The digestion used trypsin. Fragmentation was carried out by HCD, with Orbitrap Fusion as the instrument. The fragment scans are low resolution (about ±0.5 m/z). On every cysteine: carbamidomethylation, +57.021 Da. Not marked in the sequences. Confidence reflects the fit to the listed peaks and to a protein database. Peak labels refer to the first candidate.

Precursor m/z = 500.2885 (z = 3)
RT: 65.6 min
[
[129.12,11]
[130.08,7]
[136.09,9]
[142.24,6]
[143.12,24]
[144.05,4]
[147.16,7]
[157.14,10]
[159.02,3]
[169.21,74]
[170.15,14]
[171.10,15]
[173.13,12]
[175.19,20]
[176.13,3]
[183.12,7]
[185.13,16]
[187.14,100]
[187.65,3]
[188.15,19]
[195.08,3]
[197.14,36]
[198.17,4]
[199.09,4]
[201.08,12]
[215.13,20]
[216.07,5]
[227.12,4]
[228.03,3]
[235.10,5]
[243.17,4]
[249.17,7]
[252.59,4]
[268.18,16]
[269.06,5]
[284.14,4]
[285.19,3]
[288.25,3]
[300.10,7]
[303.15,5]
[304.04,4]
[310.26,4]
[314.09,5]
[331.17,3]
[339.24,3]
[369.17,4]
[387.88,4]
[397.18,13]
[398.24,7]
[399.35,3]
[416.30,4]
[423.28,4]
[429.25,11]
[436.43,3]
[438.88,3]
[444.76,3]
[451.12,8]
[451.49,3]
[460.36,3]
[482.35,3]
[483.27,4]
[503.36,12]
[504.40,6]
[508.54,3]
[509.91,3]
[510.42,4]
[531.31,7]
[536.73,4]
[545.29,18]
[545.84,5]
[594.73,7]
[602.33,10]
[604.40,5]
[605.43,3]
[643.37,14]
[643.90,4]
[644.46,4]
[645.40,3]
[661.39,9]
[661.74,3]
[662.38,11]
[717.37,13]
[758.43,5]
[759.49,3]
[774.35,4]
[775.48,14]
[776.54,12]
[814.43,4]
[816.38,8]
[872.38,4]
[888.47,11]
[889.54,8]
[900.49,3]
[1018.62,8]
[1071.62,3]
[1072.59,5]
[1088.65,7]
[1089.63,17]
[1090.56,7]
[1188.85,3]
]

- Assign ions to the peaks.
  175.19 = y1, 303.15 = y2, 416.30 = y3, 503.36 = y4, 604.40 = y5, 661.39 = y6, 775.48 = y7, 888.47 = y8, 444.76 = y8++, 1088.65 = y10, 545.29 = y10++, 429.25 = y12+++, 215.13 = b2, 482.35 = b5, 157.14 = y1-H2O, 197.14 = b2-H2O, 187.14 = a2, 643.37 = y12++ or y6-H2O

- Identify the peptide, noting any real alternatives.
    TLPVAELNGTSLKR [confident]

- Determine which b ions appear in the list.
  b2 and b5.